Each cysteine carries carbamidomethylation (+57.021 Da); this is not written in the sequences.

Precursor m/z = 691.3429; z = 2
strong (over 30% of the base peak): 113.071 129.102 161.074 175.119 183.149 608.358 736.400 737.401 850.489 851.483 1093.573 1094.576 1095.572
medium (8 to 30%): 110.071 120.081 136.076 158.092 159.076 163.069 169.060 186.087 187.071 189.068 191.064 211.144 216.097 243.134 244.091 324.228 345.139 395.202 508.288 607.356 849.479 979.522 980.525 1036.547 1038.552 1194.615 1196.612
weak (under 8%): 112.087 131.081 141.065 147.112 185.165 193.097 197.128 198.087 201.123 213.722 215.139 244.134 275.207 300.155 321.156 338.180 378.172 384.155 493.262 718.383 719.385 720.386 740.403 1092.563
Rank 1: GMTGGEIEVLGYR
Probability: 99%
Other possibilities: none in contention
Theoretical neutral mass: 1380.6708 Da
Mass error: +0.4 ppm
Bonds covered: 9 of 12
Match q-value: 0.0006
Precursor neutral mass: 1380.671 Da
Residues the ladder does not order: G1-M2, G4-E6
Fragment assignments: 112.09 = imm(R-NH3), 136.08 = imm(Y), 158.09 = y1-NH3, 161.07 = a2, 175.12 = y1, 189.07 = b2, 198.09 = int. TGG-H2O, 216.10 = int. TGG, 244.09 = int. GGE, 300.16 = int. GEI, 321.16 = y2-NH3, 338.18 = y2, 345.14 = int. TGGE, 378.17 = y3-NH3, 395.20 = y3, 508.29 = y4, 607.36 = y5, 718.38 = y6-H2O, 736.40 = y6, 849.48 = y7, 1092.56 = y10

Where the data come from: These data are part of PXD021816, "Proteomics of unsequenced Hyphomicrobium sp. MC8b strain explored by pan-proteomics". Organism(s): Hyphomicrobium sp. MC8b. The sample: strain: MC8b; material: cells; medium: mineral minimal medium; time: exponential phase; genome: PRJEB40967. Proteolysis: trypsin. What were the spectra measured on? Q Exactive HF.